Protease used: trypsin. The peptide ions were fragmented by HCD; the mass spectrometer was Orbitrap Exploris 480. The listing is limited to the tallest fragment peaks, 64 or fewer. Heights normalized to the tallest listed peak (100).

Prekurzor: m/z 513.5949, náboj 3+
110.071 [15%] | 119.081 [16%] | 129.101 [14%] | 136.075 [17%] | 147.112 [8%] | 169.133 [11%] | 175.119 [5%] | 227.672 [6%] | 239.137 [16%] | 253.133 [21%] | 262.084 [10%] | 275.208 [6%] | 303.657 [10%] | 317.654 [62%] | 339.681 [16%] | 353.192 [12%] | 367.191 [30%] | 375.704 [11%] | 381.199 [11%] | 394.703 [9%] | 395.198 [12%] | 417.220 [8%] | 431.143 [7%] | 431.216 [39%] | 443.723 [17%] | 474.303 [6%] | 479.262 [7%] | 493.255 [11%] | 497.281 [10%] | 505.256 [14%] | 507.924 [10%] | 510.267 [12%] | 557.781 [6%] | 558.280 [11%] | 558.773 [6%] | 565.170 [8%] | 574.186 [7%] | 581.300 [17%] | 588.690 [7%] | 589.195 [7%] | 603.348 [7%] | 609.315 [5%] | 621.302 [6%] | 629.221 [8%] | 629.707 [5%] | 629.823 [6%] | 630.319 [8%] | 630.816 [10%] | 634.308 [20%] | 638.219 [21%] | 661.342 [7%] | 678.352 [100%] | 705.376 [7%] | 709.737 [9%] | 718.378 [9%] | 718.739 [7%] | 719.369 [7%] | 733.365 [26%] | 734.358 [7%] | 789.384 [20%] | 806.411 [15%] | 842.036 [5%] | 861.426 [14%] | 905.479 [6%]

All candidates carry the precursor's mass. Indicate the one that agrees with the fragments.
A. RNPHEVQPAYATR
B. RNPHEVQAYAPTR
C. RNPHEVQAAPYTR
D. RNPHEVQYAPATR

Choice A (RNPHEVQPAYATR). Per candidate, the matched b and y ions number 15 for A, 13 for B, 13 for C and 13 for D.

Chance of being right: 99%
Peak assignments:
  175.119 y1
  510.267 y4
  581.300 y5
  678.352 y6
  339.681 y6++
  806.411 y7
  905.479 y8
  505.256 b4
  253.133 b4++
  634.308 b5
  317.654 b5++
  733.365 b6
  367.191 b6++
  861.426 b7
  431.216 b7++
  789.384 y7-NH3
  394.703 y7-H2O++
  395.198 y7-NH3++
  705.376 a6
  507.924 precursor-NH3+++
  110.071 Imm-H
  136.075 Imm-Y